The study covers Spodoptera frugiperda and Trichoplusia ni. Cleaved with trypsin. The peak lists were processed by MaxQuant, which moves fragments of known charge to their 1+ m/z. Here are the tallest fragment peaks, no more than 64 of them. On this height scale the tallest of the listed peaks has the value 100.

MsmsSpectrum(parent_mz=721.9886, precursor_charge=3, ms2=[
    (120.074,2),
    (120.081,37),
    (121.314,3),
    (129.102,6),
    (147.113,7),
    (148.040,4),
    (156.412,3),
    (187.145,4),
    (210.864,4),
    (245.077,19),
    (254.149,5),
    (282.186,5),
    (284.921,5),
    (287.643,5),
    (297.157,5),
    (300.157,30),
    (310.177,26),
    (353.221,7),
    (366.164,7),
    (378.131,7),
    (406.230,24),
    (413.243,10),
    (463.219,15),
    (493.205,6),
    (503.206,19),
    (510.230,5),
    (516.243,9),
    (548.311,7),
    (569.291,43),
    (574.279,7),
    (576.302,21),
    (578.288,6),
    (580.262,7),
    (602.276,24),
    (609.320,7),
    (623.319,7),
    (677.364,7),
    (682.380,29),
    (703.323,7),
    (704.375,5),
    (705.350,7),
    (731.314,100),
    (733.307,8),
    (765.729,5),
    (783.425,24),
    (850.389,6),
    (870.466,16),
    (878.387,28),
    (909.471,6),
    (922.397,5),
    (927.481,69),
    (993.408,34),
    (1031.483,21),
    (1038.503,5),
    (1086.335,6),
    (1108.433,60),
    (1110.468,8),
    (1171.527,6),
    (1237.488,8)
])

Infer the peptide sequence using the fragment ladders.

The precursor m/z of 721.9886 at charge 3+ translates to a neutral mass of 2162.944 Da.

From a start of water plus a proton (19.018), the y ions read from the C-terminal end:
y1 147.113: +128.095 = K
y? 406.230: +259.117 = a gap that may be C(+57.02) + V, or K + M, or M + Q (this step gives no order)
y? 569.291: +163.061 = Y
y? 682.380: +113.089 = L/I
y? 783.425: +101.045 = T
y? 870.466: +87.041 = S
y? 927.481: +57.015 = G
Last y ion to whole peptide (MH+): 1236.47 = residues not identified by this step

b ladder (N-terminus first), start = proton (1.007):
b? 503.206: +502.199 = residues not identified by this step
b? 602.276: +99.070 = V
b? 731.314: +129.038 = E
b? 878.387: +147.073 = F
b? 993.408: +115.021 = D
b? 1108.433: +115.025 = D
b? 1237.488: +129.055 = E

The steps fix [502.199 Da]VEFDDEGSTLY[259.117 Da]K, where a mass stands for residues that they leave open. L = Leu or Ile.

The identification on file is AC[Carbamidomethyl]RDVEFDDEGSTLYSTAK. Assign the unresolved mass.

- AC[Carbamidomethyl]RD: calculated 502.196, observed 502.199
- STA: calculated 259.117, observed 259.117
Whole peptide: calculated 2162.943 Da, measured 2162.944.

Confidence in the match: 99%
Explained peaks:
147.113,y1
406.230,y4
569.291,y5
682.380,y6
783.425,y7
870.466,y8
927.481,y9
1171.527,y11
503.206,b4
602.276,b5
731.314,b6
366.164,b6²⁺
878.387,b7
993.408,b8
1108.433,b9
1237.488,b10
129.102,y1-H2O
909.471,y9-H2O
1038.503,y10-H2O
574.279,a5
703.323,a6
850.389,a7
245.077,int DE
378.131,int FDD
120.081,Imm-F